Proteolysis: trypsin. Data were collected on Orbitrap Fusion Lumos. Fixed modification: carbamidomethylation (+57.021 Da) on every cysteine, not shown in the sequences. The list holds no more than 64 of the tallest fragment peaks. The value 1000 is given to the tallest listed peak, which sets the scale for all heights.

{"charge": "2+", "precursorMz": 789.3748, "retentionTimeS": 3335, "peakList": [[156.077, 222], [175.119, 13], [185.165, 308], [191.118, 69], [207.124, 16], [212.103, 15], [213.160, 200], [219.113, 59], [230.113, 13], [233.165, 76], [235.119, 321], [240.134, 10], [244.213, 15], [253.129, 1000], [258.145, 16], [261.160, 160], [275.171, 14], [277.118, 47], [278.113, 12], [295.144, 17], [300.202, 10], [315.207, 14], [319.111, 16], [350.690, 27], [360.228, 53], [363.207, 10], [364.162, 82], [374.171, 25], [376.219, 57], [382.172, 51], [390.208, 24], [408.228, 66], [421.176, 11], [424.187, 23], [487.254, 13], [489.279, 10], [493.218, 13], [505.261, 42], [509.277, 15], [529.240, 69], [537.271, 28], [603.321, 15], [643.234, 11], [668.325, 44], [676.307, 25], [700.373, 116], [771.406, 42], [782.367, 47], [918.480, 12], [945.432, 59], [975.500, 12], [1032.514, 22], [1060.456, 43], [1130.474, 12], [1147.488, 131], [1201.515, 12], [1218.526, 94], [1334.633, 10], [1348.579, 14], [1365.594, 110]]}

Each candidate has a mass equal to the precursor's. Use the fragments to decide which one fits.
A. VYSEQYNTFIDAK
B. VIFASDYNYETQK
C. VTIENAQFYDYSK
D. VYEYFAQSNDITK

Best fit: B
In terms of matched b and y ions, the counts are 0 for A, 12 for B, 0 for C and 0 for D.

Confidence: 0.99
Fragment assignments: 275.171 = y(2) | 376.219 = y(3) | 505.261 = y(4) | 668.325 = y(5) | 782.367 = y(6) | 945.432 = y(7) | 1060.456 = y(8) | 1147.488 = y(9) | 1218.526 = y(10) | 1365.594 = y(11) | 213.160 = b(2) | 360.228 = b(3) | 258.145 = y(2)-NH3 | 487.254 = y(4)-H2O | 1348.579 = y(11)-NH3 | 185.165 = a(2)